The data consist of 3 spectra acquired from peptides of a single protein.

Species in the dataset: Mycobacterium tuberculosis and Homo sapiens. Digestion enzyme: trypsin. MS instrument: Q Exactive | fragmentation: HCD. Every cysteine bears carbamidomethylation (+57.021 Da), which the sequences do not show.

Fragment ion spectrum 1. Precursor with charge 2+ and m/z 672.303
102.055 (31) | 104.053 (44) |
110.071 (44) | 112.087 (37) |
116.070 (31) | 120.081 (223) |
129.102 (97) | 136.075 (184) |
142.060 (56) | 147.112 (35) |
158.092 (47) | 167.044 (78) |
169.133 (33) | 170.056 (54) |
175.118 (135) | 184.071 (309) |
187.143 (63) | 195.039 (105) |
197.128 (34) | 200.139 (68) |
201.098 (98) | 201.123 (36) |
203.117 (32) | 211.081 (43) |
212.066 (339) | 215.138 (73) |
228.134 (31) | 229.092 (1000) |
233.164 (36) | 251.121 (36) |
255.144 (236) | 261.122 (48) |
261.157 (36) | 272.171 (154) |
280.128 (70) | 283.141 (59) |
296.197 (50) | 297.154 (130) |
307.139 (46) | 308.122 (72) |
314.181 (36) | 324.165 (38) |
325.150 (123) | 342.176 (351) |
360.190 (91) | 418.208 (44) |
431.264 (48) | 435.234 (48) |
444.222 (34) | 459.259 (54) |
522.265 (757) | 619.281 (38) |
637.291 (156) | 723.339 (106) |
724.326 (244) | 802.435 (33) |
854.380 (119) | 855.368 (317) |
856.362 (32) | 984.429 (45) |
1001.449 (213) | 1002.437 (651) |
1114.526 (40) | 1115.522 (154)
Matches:
1. NNIFMSN(deam)SYPR (very strong, 99%)
Peak assignments: 175.118 -> y1, 272.171 -> y2, 435.234 -> y3, 522.265 -> y4, 637.291 -> y5, 724.326 -> y6, 855.368 -> y7, 1002.437 -> y8, 1115.522 -> y9, 229.092 -> b2, 342.176 -> b3, 158.092 -> y1-NH3, 255.144 -> y2-NH3, 418.208 -> y3-NH3, 619.281 -> y5-H2O, 984.429 -> y8-H2O, 211.081 -> b2-H2O, 212.066 -> b2-NH3, 324.165 -> b3-H2O, 325.150 -> b3-NH3, 201.098 -> a2, 314.181 -> a3, 200.139 -> internal NI-CO, 228.134 -> internal NI, 233.164 -> internal IF-CO, 261.122 -> internal YP, 261.157 -> internal IF, 104.053 -> Imm-M, 112.087 -> Imm-R-NH3, 120.081 -> Imm-F, 136.075 -> Imm-Y

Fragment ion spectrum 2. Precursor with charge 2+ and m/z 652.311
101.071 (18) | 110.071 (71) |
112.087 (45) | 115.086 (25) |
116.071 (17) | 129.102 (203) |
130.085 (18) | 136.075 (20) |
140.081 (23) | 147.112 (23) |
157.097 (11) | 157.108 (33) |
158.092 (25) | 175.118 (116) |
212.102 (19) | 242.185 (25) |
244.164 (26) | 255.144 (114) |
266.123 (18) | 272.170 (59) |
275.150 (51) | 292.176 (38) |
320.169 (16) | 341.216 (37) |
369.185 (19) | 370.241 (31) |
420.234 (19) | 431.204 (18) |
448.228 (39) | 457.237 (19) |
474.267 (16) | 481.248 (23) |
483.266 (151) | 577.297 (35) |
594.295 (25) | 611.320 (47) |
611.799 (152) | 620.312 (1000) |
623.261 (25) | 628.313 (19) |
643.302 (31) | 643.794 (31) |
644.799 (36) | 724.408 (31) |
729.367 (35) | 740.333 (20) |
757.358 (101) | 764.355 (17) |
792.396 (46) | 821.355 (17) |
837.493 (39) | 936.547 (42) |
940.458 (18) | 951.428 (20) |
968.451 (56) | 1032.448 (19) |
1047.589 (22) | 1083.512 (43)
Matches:
1. RYQPM(ox)EPNPR (very strong, 99%)
Peak assignments: 175.118 -> y1, 272.170 -> y2, 483.266 -> y4, 320.169 -> b2, 448.228 -> b3, 821.355 -> b6, 1032.448 -> b8, 157.108 -> y1-H2O, 158.092 -> y1-NH3, 255.144 -> y2-NH3, 369.185 -> y3-NH3, 594.295 -> y5-H2O, 792.396 -> y7-CH4SO, 1083.512 -> y9-CH4SO, 431.204 -> b3-NH3, 628.313 -> b5-CH4SO, 757.358 -> b6-CH4SO, 968.451 -> b8-CH4SO, 292.176 -> a2, 420.234 -> a3, 620.312 -> precursor-CH4SO++, 643.302 -> precursor-H2O++, 643.794 -> precursor-NH3++, 101.071 -> Imm-Q, 112.087 -> Imm-R-NH3, 136.075 -> Imm-Y

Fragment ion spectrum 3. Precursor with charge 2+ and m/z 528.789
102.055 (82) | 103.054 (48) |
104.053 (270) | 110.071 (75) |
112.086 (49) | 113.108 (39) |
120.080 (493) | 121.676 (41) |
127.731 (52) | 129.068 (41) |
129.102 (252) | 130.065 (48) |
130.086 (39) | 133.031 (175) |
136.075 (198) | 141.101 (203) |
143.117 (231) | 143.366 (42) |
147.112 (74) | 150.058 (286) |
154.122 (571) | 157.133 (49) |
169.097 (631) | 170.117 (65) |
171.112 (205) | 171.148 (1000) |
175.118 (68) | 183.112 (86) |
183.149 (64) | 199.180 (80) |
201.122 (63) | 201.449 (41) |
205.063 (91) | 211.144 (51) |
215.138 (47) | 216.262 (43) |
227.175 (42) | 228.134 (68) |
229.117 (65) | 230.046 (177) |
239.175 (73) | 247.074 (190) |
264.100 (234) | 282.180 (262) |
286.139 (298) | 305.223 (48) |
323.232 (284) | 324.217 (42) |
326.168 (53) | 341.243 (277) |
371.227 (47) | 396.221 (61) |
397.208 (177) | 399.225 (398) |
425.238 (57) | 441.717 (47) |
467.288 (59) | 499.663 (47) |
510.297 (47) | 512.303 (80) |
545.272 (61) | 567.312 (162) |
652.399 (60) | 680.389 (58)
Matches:
1. IGLDLPALNM (very strong, 99%)
Peak assignments: 150.058 -> y1, 264.100 -> y2, 545.272 -> y5, 171.112 -> b2, 399.225 -> b4, 512.303 -> b5, 680.389 -> b7, 247.074 -> y2-NH3, 143.117 -> a2, 371.227 -> a4, 652.399 -> a7, 282.180 -> internal LPA, 286.139 -> internal GLD, 326.168 -> internal DLP, 396.221 -> internal PALN, 397.208 -> internal DLPA, 104.053 -> Imm-M

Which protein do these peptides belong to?
Myeloperoxidase (MPO, P05164, Homo sapiens).

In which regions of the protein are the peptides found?
RYQPMEPNPR (515-524), IGLDLPALNM (579-588), NNIFMSNSYPR (715-725).

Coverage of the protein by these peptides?
Of the 745 residues in the protein, the peptides cover 31, or 4%.